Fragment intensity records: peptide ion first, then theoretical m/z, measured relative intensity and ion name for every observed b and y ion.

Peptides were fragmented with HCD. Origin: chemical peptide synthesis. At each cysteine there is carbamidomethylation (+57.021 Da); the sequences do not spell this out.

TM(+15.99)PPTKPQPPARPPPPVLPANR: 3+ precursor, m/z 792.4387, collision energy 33
[175.119:11.4] = y1
[249.090:22.6] = b2
[432.259:2.6] = y8^2+
[529.311:4.1] = y10^2+
[659.850:2.5] = b12^2+
[708.377:3.2] = b13^2+
[739.933:17.5] = y14^2+
[803.962:3.5] = y15^2+
[852.489:83.2] = y16^2+
[863.510:3.1] = y8
[916.536:12.5] = y17^2+
[967.060:11.4] = y18^2+
[1008.559:9.7] = b19^2+
[1015.587:39.9] = y19^2+
[1057.615:17.1] = y10
[1064.113:100.0] = y20^2+

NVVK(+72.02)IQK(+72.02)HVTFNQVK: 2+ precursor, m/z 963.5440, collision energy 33
[147.113:23.6] = y1
[214.119:100.0] = b2
[246.181:14.7] = y2
[313.187:39.1] = b3
[374.240:12.2] = y3
[513.303:51.1] = b4
[626.387:15.0] = b5
[635.351:19.4] = y5
[736.399:43.5] = y6
[807.454:12.3] = y12^2+
[835.467:24.3] = y7
[856.988:14.4] = y13^2+
[972.526:43.4] = y8
[1091.621:13.3] = b8
[1172.642:26.5] = y9
[1190.689:20.4] = b9
[1300.701:35.3] = y10
[1413.785:27.1] = y11
[1613.901:23.8] = y12

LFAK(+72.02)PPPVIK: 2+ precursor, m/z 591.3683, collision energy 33
[147.113:4.6] = y1
[260.197:3.4] = y2
[261.160:18.9] = b2
[325.715:3.0] = y6^2+
[332.197:5.8] = b3
[359.265:0.6] = y3
[425.773:4.3] = y7^2+
[456.318:9.1] = y4
[532.313:2.1] = b4
[534.826:0.6] = y9^2+
[553.371:21.0] = y5
[650.424:100.0] = y6
[850.540:5.8] = y7
[921.577:10.0] = y8
[1068.645:0.9] = y9

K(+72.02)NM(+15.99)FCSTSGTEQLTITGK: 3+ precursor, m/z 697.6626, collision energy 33
[147.113:66.5] = y1
[204.134:65.6] = y2
[305.182:100.0] = y3
[315.166:39.2] = b2
[418.266:53.3] = y4
[519.314:98.9] = y5

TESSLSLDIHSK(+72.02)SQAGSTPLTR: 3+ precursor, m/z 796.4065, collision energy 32
[175.119:100.0] = y1
[231.098:93.8] = b2
[318.130:21.9] = b3
[389.251:2.1] = y3
[405.162:11.5] = b4
[486.303:23.4] = y4
[509.270:8.3] = y10^2+
[518.246:4.4] = b5
[609.328:9.0] = y11^2+
[652.844:5.0] = y12^2+
[685.844:1.1] = b12^2+
[718.362:11.9] = b7
[721.373:26.4] = y13^2+
[731.405:15.1] = y7
[777.915:9.0] = y14^2+
[802.442:49.8] = y8
[828.907:4.9] = b15^2+
[835.429:19.7] = y15^2+
[900.934:4.2] = b17^2+
[935.487:31.1] = y17^2+
[951.458:16.0] = b18^2+
[992.029:23.7] = y18^2+
[1017.532:17.2] = y10
[1035.545:16.7] = y19^2+
[1079.061:25.2] = y20^2+
[1083.532:5.9] = b10
[1143.582:18.7] = y21^2+
[1304.680:31.9] = y12
[1370.680:3.4] = b12
[1441.739:10.6] = y13
[1800.861:3.0] = b17

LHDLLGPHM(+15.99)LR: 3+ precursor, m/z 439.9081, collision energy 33
[175.119:54.3] = y1
[240.134:5.5] = b4^2+
[251.150:100.0] = b2
[286.652:20.9] = y4^2+
[288.203:25.7] = y2
[325.187:10.2] = b6^2+
[335.179:40.8] = y5^2+
[363.689:56.8] = y6^2+
[366.177:71.7] = b3
[420.231:25.6] = y7^2+
[435.238:26.3] = y3
[476.773:5.8] = y8^2+
[479.261:20.7] = b4
[534.287:19.4] = y9^2+
[572.297:36.7] = y4
[572.303:36.7] = b10^2+
[592.345:4.0] = b5
[602.816:4.0] = y10^2+
[649.367:14.0] = b6
[669.350:28.2] = y5
[726.372:65.2] = y6
[839.456:22.1] = y7
[952.540:4.3] = y8
[1067.567:5.6] = y9

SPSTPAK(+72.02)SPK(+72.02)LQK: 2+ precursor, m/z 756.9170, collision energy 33
[147.113:16.2] = y1
[185.092:23.7] = b2
[272.124:8.8] = b3
[275.171:5.1] = y2
[373.172:10.7] = b4
[388.255:6.9] = y3
[470.225:3.9] = b5
[541.262:2.1] = b6
[570.835:32.1] = y9^2+
[588.372:1.9] = y4
[621.359:5.7] = y10^2+
[685.424:33.3] = y5
[713.401:3.8] = y12^2+
[741.378:2.1] = b7
[772.456:33.8] = y6
[972.572:16.9] = y7
[1043.609:15.0] = y8
[1140.662:100.0] = y9
[1241.710:5.4] = y10
[1328.742:10.6] = y11